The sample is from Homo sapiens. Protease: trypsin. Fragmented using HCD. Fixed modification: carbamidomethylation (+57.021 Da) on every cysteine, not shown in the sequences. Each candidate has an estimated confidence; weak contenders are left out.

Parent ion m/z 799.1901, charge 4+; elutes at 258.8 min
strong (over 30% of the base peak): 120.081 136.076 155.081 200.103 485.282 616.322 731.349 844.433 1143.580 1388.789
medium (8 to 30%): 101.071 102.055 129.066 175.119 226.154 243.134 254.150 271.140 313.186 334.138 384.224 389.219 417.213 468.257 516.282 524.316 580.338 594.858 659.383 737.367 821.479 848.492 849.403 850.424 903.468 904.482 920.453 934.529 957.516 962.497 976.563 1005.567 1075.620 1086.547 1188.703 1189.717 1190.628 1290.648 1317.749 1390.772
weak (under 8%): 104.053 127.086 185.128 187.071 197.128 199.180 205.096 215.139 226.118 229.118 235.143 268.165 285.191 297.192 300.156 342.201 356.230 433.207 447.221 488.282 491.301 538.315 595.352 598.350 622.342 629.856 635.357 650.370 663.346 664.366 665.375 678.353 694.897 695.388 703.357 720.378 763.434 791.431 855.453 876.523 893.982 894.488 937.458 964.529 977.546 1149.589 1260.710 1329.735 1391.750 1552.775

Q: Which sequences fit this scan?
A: GAALATLIHQVLEAPGVYVFGELLDMPNVR (fairly high)

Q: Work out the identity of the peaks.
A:
* 175.12 = y1
* 485.28 = y4
* 616.32 = y5
* 731.35 = y6
* 844.43 = y7
* 957.52 = y8
* 1143.58 = y10
* 1290.65 = y11
* 1552.78 = y13
* 903.47 = y16++
* 129.07 = b2
* 200.10 = b3
* 313.19 = b4
* 384.22 = b5
* 598.35 = b7
* 848.49 = b9
* 976.56 = b10
* 1075.62 = b11
* 538.32 = b11++
* 1188.70 = b12
* 594.86 = b12++
* 1317.75 = b13
* 659.38 = b13++
* 1388.79 = b14
* 694.90 = b14++
* 468.26 = y4-NH3
* 580.34 = b7-H2O
* 650.37 = b13-H2O++
* 894.49 = b18-NH3++
* 101.07 = a2
* 285.19 = a4
* 356.23 = a5
* 127.09 = internal PG-CO
* 155.08 = internal PG
* 185.13 = internal AL
* 187.07 = internal GE
* 197.13 = internal TL-H2O
* 205.10 = internal FG
* 215.14 = internal TL
* 226.12 = internal APG
* 229.12 = internal LD
* 243.13 = internal LE
* 254.15 = internal PGV
* 300.16 = internal GEL
* 334.14 = internal FGE
* 342.20 = internal VLE
* 417.21 = internal PGVY
* 433.21 = internal VFGE
* 447.22 = internal FGEL
* 516.28 = internal PGVYV
* 663.35 = internal PGVYVF
* 102.06 = imm E
* 104.05 = imm M
* 120.08 = imm F
* 136.08 = imm Y

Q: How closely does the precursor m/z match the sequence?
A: By calculation the m/z is 799.1824, which means an error of +9.6 ppm.

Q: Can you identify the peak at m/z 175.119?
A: The identity of the m/z 175.119 peak is y1: the last residue (R), charge 1+.

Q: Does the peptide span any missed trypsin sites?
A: None present.

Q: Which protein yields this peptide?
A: COP9 signalosome complex subunit 7a (COPS7A, Q9UBW8), residues 24 to 53.